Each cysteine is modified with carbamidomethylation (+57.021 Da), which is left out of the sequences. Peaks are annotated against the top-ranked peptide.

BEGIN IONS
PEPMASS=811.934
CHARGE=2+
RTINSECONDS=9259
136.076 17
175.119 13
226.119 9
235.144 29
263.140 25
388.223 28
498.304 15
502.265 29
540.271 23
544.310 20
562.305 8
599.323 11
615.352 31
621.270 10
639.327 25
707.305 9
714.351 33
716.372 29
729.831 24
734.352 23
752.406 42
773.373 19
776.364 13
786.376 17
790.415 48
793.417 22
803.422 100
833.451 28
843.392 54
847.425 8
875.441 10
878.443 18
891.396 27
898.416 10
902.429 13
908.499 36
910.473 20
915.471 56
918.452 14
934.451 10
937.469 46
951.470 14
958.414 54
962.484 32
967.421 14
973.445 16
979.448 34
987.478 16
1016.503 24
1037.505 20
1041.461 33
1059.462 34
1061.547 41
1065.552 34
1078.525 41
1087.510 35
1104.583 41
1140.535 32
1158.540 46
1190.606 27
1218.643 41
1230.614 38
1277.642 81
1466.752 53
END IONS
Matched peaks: 175.119: y1 | 833.451: y7 | 962.484: y8 | 1061.547: y9 | 1190.606: y10 | 1466.752: y12 | 562.305: b4 | 790.415: b6 | 937.469: b7 | 1218.643: b10 | 773.373: b6-NH3 | 1016.503: b8-H2O | 716.372: b12-NH3^2 | 803.422: prec-NH3^2 | 136.076: Imm-Y
Sequences that fit: {"RLYEVEFPALTER": "99%"}
Elemental formula: C74H115N19O22; Calculated monoisotopic mass: 1621.8464 Da; Share of listed intensity explained: 29%; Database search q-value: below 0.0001
Probably co-isolated: YVVPPQYLDEDTVYHLNPSGK (3+), giving 263.140: b2 | 502.265: y5 | 752.406: y7 | 915.471: y8 | 1230.614: y11

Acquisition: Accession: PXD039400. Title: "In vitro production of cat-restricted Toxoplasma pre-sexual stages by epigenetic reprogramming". Species in the dataset: Homo sapiens and Toxoplasma gondii RH. The sample: strain: RH AP2XII-1 mAID / AP2XI-2 mAID; material: infected human foreskin fibroblast cells; genotype: AP2XII-1 and AP2XI-2 conditional double knockdown (auxin-inducible degron); treatment: indole-3-acetic acid (AP2 depletion); time: 48 h; medium: DMEM with 10% fetal bovine serum. enzyme=trypsin. Source instrument: Q Exactive HF.